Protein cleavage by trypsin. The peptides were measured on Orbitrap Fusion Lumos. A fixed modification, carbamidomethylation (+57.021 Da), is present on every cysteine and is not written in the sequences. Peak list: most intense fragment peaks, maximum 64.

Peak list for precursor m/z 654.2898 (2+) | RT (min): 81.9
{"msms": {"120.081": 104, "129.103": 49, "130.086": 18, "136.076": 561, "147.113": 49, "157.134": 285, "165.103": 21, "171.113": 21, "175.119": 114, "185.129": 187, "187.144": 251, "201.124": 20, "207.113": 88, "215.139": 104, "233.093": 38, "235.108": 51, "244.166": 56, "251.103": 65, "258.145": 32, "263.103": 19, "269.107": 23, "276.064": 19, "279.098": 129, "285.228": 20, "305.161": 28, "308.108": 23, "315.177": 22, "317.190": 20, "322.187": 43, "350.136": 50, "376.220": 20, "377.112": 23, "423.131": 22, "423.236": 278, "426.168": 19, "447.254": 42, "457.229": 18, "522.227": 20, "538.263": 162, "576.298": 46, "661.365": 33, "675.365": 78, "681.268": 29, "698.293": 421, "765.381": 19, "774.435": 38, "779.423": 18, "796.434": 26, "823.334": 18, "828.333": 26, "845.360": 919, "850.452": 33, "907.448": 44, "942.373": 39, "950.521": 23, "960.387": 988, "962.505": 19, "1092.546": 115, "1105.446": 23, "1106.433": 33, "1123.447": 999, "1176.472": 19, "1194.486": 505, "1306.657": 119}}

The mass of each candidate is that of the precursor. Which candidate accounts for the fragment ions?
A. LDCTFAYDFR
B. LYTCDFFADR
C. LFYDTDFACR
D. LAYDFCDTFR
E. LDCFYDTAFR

LAYDFCDTFR, choice D.

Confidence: 99%
Peak annotations: {"120.081": "Imm-F", "136.076": "Imm-Y", "157.134": "a2", "175.119": "y1", "185.129": "b2", "207.113": "AY-CO internal", "235.108": "AY internal", "251.103": "YD-CO internal", "263.103": "DF internal", "276.064": "CD internal", "279.098": "YD internal", "305.161": "y2-NH3", "308.108": "FC internal", "322.187": "y2", "350.136": "AYD internal", "377.112": "CDT internal", "423.131": "DFC internal", "423.236": "y3", "426.168": "YDF internal", "538.263": "y4", "681.268": "y5-NH3", "698.293": "y5", "828.333": "y6-NH3", "845.360": "y6", "942.373": "y7-H2O", "960.387": "y7", "1105.446": "y8-H2O", "1106.433": "y8-NH3", "1123.447": "y8", "1176.472": "y9-H2O", "1194.486": "y9"}
Probable second peptide in the scan: TLMDAVVEATQK [z=2] - y1 147.113, b2 215.139, y3 376.220, y4 447.254, y5 576.298, y6 675.365, y7 774.435